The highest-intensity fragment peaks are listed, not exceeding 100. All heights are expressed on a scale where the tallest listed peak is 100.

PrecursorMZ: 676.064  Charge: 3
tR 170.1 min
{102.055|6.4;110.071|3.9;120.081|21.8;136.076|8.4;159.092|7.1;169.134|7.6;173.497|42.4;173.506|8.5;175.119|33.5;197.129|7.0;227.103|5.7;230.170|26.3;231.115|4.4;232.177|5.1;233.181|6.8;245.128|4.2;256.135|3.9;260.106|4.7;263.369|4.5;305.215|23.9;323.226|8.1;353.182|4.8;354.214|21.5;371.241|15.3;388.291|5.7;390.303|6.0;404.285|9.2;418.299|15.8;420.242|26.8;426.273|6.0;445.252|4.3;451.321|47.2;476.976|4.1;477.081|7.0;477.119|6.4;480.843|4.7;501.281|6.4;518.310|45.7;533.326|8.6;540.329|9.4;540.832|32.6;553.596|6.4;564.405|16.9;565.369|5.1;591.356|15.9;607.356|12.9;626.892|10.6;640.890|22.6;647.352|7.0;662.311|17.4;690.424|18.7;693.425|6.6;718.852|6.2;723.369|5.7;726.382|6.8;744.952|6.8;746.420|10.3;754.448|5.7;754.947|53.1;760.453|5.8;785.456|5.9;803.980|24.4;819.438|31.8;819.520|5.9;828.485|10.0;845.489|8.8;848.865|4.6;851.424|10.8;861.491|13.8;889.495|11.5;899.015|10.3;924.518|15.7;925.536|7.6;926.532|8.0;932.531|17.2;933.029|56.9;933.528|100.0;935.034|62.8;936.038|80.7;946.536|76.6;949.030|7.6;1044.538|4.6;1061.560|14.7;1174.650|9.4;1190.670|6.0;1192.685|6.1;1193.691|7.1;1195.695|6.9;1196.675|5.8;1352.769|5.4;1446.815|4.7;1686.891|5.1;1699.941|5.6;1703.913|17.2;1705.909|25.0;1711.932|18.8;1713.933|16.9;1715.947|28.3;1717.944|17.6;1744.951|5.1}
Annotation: 175.12 is y1 +R, 371.24 is y3 +PV, 518.31 is y4 +F, 647.35 is y5 +E, 746.42 is y6 +V, 845.49 is y7 +V, 946.54 is y8 +T, 1061.56 is y9 +D, 1174.65 is y10 +L, 803.98 is y11++ +K(tmtpro), 420.24 is b1 +(tmtpro)-D, 540.83 is b4++ +K(tmtpro)LD, 591.36 is b5++ +T, 640.89 is b6++ +V, 690.42 is b7++ +V, 754.95 is b8++ +E, 828.49 is b9++ +F, 926.53 is b11++ +PV, 354.21 is y3-NH3, 501.28 is y4-NH3, 1044.54 is y9-NH3, 102.06 is Imm-E, 120.08 is Imm-F, 305.22 is tag ion
Sequence: (tmtpro)-DK(tmtpro)LDTVVEFPVR, probability 99%
Modified residues: a TMTpro tag on the N-terminus and a TMTpro tag on K2 | Matched intensity: 33% | Cleavages seen: 10 of 11 | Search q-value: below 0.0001 | From protein: Ubiquitin carboxyl-terminal hydrolase 4 (Usp4, P35123) | Organism: Mus musculus | Measured neutral mass: 2025.170 Da | Residues the ladder does not order: P10-V11

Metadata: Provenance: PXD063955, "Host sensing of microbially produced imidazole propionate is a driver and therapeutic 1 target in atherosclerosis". Sample source (organism): Mus musculus. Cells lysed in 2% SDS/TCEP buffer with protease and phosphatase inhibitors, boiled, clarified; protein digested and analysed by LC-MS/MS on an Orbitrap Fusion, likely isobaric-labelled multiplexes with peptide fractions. The peptides come from proteins digested with trypsin. Tandem mass spectra were obtained on Orbitrap Fusion by means of HCD fragmentation.